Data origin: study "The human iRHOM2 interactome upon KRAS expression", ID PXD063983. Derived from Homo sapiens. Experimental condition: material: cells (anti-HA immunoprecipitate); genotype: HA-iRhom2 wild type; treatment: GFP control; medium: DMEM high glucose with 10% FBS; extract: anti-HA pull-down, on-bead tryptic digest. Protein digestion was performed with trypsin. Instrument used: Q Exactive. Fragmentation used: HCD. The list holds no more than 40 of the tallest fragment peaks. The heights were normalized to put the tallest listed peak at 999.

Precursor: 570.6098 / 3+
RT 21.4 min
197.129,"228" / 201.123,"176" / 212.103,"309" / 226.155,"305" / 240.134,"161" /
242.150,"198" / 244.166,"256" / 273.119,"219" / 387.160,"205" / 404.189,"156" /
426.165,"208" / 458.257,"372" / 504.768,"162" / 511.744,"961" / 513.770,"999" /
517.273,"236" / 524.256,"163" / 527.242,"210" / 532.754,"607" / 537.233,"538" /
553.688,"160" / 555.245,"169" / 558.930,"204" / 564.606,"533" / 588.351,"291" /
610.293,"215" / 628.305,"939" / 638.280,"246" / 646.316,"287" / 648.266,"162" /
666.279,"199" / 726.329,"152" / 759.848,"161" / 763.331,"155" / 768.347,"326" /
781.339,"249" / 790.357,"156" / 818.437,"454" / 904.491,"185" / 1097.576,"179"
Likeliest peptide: LQEKEELRELNDR plus a calcium ion in place of two protons (+37.947 Da), site not determined
Est. probability: 0.90
Measured neutral mass: 1708.808 Da
Marked peaks:
242.150: b2
273.119: y2-NH3
387.160: y3-NH3
404.189: y3
458.257: y7^2
513.770: y8-H2O^2
517.273: y4
532.754: b8^2
537.233: b4
564.606: precursor-H2O^3
628.305: y5-H2O
638.280: a5
646.316: y5
648.266: b5-H2O
666.279: b5
726.329: y11-NH3^2
759.848: b12-NH3^2
768.347: b12^2
790.357: y12-NH3^2